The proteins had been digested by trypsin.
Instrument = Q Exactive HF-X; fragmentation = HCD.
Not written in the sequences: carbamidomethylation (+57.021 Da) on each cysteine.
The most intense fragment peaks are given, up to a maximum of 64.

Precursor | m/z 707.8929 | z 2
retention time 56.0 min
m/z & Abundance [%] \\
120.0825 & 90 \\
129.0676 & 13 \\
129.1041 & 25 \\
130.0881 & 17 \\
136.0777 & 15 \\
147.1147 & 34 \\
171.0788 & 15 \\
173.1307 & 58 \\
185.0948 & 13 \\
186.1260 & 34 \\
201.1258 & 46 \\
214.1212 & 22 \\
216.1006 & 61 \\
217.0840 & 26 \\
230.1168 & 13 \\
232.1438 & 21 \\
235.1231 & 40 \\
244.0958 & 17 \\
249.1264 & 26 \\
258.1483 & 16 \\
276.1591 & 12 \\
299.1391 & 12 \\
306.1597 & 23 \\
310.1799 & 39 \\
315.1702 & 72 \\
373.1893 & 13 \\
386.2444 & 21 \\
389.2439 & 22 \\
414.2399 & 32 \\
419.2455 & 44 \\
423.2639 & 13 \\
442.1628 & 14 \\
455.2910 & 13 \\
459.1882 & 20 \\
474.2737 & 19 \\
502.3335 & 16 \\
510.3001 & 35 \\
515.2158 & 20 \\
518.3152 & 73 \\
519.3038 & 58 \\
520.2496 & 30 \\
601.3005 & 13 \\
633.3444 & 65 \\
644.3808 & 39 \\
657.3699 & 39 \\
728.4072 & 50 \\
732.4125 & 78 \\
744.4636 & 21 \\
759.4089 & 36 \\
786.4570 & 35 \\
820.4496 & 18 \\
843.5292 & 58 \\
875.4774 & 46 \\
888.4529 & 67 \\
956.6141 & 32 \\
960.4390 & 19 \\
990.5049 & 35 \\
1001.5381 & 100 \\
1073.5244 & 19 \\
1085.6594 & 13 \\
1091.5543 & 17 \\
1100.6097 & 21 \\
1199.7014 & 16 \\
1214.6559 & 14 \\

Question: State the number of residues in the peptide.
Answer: Length: 13 residues.

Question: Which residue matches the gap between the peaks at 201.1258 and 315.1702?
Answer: The step is 114.0444; asparagine (N) has residue mass 114.0429 and matches it.

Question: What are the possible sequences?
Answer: SLNVLEDGILEGR
Certainty: 0.99

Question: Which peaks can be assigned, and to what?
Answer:
232.1438 y(2)
474.2737 y(4)
644.3808 y(6)
759.4089 y(7)
888.4529 y(8)
1001.5381 y(9)
1100.6097 y(10)
1214.6559 y(11)
201.1258 b(2)
315.1702 b(3)
414.2399 b(4)
510.3001 b(5)-17
173.1307 a(2)
386.2444 a(4)

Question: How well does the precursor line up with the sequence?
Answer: m/z calculated: 707.8805. Resulting error: +17.6 ppm.

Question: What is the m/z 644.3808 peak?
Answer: Peak m/z 644.3808 -> y(6): the last 6 residues (GILEGR), charge 1+.

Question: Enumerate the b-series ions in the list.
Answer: b2, b3 and b4.

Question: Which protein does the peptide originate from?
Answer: Magnesium-transporting ATPase, P-type 1 (mgtA, A0AAW9K3E9, Carnobacterium maltaromaticum), residues 650 to 662.